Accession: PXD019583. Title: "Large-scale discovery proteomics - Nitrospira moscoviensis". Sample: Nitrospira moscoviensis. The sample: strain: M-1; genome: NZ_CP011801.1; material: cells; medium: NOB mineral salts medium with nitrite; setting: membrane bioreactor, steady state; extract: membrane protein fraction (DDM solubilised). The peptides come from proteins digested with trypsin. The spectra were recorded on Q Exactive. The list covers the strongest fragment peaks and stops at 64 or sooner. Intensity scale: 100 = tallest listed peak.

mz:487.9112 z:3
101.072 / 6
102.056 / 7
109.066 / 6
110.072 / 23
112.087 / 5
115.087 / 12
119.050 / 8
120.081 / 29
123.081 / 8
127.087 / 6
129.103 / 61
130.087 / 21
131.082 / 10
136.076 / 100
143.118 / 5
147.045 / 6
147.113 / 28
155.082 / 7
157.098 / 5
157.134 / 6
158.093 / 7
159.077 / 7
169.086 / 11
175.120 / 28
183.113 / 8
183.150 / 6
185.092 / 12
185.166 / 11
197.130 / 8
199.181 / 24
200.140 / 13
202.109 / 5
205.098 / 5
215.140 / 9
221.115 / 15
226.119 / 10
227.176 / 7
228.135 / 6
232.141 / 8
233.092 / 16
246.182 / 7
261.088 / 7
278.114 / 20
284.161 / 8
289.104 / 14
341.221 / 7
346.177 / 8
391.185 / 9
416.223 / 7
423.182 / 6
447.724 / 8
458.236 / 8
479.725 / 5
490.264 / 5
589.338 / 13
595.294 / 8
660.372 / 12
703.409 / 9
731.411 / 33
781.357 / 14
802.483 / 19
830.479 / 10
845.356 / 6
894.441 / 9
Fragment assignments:
175.120	y1
845.356	y7
423.182	y7++
479.725	y8++
278.114	b2
158.093	y1-NH3
458.236	y4-CH4SO
595.294	y5-CH4SO
781.357	y7-CH4SO
391.185	y7-CH4SO++
894.441	y8-CH4SO
447.724	y8-CH4SO++
261.088	b2-NH3
341.221	int NLL
102.056	immonium E
110.072	immonium H
112.087	immonium R-NH3
136.076	immonium Y
Hits:
#1 YNLLIGEHM[+15.9949]AER [0.90]
Formula: C63H100N18O20S | Calculated monoisotopic mass: 1460.7082 Da | Mass error: +2.4 ppm | Backbone bonds with an ion: 4 of 11 | Source protein: Cell shape-determining protein MreB (mreB, A0A0K2G8L5) | Protein positions: 203-214 | Taxon: Nitrospira moscoviensis